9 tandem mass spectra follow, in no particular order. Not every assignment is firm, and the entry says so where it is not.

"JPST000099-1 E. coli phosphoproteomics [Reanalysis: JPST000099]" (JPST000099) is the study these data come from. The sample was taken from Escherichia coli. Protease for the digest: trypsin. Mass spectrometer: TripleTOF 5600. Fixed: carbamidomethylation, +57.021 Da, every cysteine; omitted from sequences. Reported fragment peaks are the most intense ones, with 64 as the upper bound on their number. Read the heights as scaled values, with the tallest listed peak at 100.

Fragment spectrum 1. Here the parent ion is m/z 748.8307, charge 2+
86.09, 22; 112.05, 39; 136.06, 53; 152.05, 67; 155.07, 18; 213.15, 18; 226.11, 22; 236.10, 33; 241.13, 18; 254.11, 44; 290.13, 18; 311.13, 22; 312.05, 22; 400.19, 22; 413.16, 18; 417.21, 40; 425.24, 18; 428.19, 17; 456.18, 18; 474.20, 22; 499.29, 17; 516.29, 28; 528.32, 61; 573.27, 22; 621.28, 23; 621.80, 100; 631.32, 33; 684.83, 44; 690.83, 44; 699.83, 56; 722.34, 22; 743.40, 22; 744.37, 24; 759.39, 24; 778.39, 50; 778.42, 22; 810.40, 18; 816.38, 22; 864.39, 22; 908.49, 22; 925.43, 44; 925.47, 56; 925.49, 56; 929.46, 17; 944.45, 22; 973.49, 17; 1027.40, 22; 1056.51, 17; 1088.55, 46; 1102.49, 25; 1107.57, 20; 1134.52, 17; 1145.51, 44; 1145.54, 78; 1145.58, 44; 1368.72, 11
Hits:
  SS[Phospho]PGYFFDVQNR (confidence 80%)
  S[Phospho]SPGYFFDVQNR (confidence 20%)
Positional isomers that this scan does not fully resolve.
Organism: Escherichia coli
Measured neutral mass: 1495.647 Da
Peak labels for the first candidate:
254.11,b3-H3PO4
311.13,b4-H3PO4
400.19,y3-NH3
417.21,y3
474.20,b5-H3PO4
516.29,y4
573.27,y9++
621.28,b6-H3PO4
621.80,y10++
631.32,y5
699.83,precursor-H3PO4++
778.39,y6
925.47,y7
1145.54,y9

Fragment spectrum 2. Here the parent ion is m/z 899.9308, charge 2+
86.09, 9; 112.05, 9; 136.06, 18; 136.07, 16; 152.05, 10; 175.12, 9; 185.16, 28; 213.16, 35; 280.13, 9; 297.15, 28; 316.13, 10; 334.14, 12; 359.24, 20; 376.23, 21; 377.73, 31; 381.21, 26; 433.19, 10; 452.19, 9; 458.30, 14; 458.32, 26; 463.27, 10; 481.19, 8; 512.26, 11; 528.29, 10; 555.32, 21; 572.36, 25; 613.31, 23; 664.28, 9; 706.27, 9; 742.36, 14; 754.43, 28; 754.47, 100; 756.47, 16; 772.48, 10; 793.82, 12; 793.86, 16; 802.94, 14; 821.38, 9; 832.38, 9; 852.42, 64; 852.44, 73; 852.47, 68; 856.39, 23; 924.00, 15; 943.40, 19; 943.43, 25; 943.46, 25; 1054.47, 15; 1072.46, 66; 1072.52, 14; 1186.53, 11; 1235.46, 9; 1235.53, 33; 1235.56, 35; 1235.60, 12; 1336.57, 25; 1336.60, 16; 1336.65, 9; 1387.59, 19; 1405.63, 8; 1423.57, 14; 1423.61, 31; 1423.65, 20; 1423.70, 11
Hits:
  VIYSTYESNETMYAK (confidence 99%)
Backbone bonds with an ion: 9 of 14
Organism: Escherichia coli
Measured neutral mass: 1797.847 Da
Order not fixed by the main ion series: V1-I2, E7-S8, N9-E10, Y13-K15
Peak labels:
185.16,a2
213.16,b2
376.23,b3
381.21,y3
481.19,internal STYE
512.26,y4
613.31,y5
793.82,y13++
856.39,y7
943.43,b8
1054.47,y9-H2O
1072.46,y9
1186.53,b10
1235.53,y10
1336.57,y11
1423.61,y12

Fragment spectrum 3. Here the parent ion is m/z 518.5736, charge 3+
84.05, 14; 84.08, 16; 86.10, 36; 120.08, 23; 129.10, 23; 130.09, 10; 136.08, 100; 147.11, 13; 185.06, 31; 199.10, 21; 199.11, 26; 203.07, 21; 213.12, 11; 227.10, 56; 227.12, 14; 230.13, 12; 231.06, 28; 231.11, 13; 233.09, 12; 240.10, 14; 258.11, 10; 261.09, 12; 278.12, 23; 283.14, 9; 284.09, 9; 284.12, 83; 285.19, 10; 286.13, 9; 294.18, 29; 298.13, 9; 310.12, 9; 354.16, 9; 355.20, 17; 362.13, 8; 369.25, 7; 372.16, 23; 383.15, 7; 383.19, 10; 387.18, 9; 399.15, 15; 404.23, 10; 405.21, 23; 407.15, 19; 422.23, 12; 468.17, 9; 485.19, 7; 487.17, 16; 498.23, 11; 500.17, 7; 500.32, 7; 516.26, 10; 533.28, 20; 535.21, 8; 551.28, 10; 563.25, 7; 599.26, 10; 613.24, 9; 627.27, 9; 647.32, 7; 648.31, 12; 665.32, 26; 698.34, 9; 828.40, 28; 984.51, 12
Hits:
  DDLPEGVYNEQFK (confidence 99%)
Backbone bonds with an ion: 8 of 12
Organism: Escherichia coli
Measured neutral mass: 1552.699 Da
Order not fixed by the main ion series: L3-G6
Peak labels:
84.05,immonium E-H2O
84.08,immonium K-NH3
86.10,immonium L/I
120.08,immonium F
130.09,y1-NH3
136.08,immonium Y
147.11,y1
203.07,a2
231.06,b2
284.12,internal PEG
294.18,y2
383.19,internal PEGV
404.23,y3-H2O
405.21,y3-NH3
407.15,internal YNE
422.23,y3
533.28,y4-H2O
535.21,internal YNEQ
551.28,y4
627.27,b6
647.32,y5-H2O
648.31,y5-NH3
665.32,y5
828.40,y6

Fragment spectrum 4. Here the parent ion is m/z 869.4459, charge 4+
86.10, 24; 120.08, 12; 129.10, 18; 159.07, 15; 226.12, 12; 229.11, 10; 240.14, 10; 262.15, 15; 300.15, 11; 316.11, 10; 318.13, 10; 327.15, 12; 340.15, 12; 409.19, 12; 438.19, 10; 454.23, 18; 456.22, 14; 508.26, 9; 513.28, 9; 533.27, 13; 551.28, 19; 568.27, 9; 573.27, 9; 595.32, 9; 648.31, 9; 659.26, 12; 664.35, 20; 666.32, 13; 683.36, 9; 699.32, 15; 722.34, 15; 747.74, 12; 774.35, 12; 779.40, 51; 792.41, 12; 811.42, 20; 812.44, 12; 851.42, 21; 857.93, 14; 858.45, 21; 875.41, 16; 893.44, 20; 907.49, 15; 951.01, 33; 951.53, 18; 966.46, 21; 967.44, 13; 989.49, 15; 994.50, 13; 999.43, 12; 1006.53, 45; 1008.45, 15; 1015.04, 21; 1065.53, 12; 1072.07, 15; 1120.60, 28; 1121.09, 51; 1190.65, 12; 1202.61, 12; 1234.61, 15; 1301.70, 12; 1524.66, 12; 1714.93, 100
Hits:
  DNPPQDLIDLNPNQSVPTLVDRELTLWESR (confidence 90%)
Backbone bonds with an ion: 10 of 29
Organism: Escherichia coli
Measured neutral mass: 3473.754 Da
Order not fixed by the main ion series: D1-I8, L10-N11, P17-D21, R22-E28, S29-R30
Peak labels:
86.10,immonium L/I
262.15,y2
454.23,internal PQDL
508.26,y8-H2O++
595.32,y9++
875.41,b8-H2O
893.44,b8
907.49,y15++
951.01,y16++
1006.53,y17-NH3++
1008.45,b9
1015.04,y17++
1072.07,y18++
1120.60,y19++
1714.93,y14

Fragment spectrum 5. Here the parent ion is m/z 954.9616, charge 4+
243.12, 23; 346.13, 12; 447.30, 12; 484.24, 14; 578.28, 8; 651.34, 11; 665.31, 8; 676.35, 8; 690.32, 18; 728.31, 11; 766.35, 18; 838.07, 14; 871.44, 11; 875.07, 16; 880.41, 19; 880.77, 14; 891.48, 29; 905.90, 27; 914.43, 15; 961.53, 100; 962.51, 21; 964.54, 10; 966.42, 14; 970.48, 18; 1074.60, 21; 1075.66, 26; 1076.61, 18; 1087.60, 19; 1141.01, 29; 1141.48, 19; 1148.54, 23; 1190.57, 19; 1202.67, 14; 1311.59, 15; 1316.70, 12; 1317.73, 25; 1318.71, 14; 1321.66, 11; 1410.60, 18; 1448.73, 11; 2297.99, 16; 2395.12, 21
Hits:
  [Acetyl]-M[Oxidation]FNRPNRNDVDDGVQDIQNDVNQLADSLESVLK (confidence 60%)
Measured neutral mass: 3815.817 Da
Peak labels:
961.53,y9
966.42,b16++
1074.60,y10
1202.67,y11
1316.70,y12

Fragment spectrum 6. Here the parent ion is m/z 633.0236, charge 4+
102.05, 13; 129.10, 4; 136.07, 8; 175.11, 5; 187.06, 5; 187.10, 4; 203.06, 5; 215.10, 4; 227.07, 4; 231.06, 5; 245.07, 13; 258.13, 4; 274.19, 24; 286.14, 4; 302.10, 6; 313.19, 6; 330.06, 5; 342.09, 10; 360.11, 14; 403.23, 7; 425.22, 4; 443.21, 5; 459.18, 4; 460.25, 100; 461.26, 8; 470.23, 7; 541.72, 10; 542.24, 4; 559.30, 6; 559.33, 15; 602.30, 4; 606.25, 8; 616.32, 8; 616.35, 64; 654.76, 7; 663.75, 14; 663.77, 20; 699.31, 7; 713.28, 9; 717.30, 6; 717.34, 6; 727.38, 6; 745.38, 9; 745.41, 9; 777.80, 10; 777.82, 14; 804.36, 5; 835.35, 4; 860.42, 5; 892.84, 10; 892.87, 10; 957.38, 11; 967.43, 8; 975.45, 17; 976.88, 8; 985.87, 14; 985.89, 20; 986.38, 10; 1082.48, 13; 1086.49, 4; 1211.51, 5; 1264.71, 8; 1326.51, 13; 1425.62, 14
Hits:
  SKRDDDSYDEDVEDDEGVGEVR (confidence 99%)
Backbone bonds with an ion: 15 of 21
Organism: Escherichia coli
Measured neutral mass: 2528.065 Da
Order not fixed by the main ion series: S1-D5, D6-S7, V21-R22
Peak labels:
215.10,internal DV
274.19,y2
286.14,internal EGV
342.09,internal DED-H2O
360.11,internal DED
403.23,y3
460.25,y4
470.23,b4-NH3
541.72,b9++
602.30,b5
606.25,b10++
616.35,y6
654.76,b11-H2O++
663.75,b11++
699.31,b6-H2O
713.28,b12++
727.38,y7-H2O
745.38,y7
777.82,b13++
804.36,b7
860.42,y8
892.84,b15++
967.43,b8
975.45,y9
976.88,b17-H2O++
985.87,b17++
1086.49,y10-H2O
1326.51,b11

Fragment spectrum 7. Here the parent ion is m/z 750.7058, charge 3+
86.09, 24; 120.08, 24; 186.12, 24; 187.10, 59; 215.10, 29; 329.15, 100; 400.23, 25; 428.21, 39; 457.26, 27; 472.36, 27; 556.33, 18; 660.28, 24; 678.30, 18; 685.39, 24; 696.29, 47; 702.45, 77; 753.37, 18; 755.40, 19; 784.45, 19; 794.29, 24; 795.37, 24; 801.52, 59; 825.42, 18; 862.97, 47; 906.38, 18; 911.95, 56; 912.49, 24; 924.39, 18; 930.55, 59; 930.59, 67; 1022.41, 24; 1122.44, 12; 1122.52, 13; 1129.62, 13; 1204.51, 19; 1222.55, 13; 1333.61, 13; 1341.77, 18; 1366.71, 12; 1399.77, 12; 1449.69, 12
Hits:
  DVNVPDIGS[Phospho]DEVEVTEILVK (confidence 90%)
Backbone bonds with an ion: 8 of 19
Organism: Escherichia coli
Measured neutral mass: 2249.096 Da
Order not fixed by the main ion series: D1-V2, P5-I7, G8-V12, T15-E16, I17-K20
Peak labels:
215.10,b2
329.15,b3
428.21,b4
457.26,y8-NH3++
472.36,y4
702.45,y6
753.37,b7
801.52,y7
862.97,y16-H3PO4++
911.95,y16++
912.49,y17-H3PO4++
930.55,y8
1222.55,b12-H3PO4

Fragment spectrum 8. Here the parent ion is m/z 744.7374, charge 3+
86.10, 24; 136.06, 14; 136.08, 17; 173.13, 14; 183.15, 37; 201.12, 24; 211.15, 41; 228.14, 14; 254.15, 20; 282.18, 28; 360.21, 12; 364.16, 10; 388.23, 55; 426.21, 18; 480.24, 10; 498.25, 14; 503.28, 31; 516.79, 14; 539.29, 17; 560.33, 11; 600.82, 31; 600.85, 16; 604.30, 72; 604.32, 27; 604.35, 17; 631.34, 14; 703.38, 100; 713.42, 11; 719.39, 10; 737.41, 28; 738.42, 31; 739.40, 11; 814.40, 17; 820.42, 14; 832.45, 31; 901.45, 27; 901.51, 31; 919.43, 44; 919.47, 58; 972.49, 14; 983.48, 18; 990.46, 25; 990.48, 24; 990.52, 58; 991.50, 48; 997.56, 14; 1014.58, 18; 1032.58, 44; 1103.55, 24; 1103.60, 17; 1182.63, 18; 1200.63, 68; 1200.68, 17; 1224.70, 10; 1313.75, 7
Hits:
  TVINQVTYLPIASEVTDVNR (confidence 90%)
Backbone bonds with an ion: 8 of 19
Organism: Escherichia coli
Measured neutral mass: 2231.190 Da
Order not fixed by the main ion series: T1-V2, I3-L9, S13-E14, T16-D17, V18-R20
Peak labels:
86.10,immonium L/I
136.08,immonium Y
173.13,a2
183.15,internal LP-CO
201.12,b2
211.15,internal LP
282.18,internal PIA
388.23,y3
498.25,internal PIASE
539.29,b5-NH3
600.82,y11++
604.30,y5
703.38,y6
738.42,b7-H2O
739.40,b7-NH3
814.40,y7-H2O
901.45,y8-H2O
919.43,y8
972.49,y9-H2O
990.48,y9
1014.58,b9-H2O
1032.58,b9
1103.55,y10
1182.63,y11-H2O
1200.63,y11
1224.70,b11-H2O
1313.75,b12

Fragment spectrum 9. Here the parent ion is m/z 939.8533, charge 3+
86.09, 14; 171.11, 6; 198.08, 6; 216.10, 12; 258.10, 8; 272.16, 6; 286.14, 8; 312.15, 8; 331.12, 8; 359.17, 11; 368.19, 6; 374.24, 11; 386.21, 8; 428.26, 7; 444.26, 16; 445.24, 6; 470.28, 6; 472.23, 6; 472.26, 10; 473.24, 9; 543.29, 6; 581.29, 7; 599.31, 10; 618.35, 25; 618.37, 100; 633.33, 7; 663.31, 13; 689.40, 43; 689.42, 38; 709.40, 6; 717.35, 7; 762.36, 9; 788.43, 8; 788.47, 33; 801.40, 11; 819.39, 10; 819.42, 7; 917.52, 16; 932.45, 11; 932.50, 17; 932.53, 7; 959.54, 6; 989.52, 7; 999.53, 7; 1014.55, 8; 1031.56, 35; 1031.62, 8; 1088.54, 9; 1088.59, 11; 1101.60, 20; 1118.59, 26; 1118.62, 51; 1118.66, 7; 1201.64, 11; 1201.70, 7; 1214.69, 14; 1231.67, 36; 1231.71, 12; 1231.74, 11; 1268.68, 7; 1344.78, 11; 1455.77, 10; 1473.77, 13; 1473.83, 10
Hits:
  VGEALEYGIVGINTGIISNEVAPFGGIK (confidence 99%)
Backbone bonds with an ion: 15 of 27
Organism: Escherichia coli
Measured neutral mass: 2816.538 Da
Order not fixed by the main ion series: V1-E3, A4-E6, I9-V10, N13-G15, S18-N19, P23-F24, G25-K28
Peak labels:
272.16,internal TGI
286.14,b3
374.24,y4
386.21,internal GINT
428.26,internal IISN
581.29,b6-H2O
599.31,b6
618.35,y6
689.40,y7
762.36,b7
788.47,y8
819.39,b8
917.52,y9
1014.55,y10-NH3
1031.56,b10
1088.54,b11
1101.60,y22-NH3++
1118.59,y11
1201.64,b12
1231.67,y12
1344.78,y13
1455.77,b15-H2O
1473.77,b15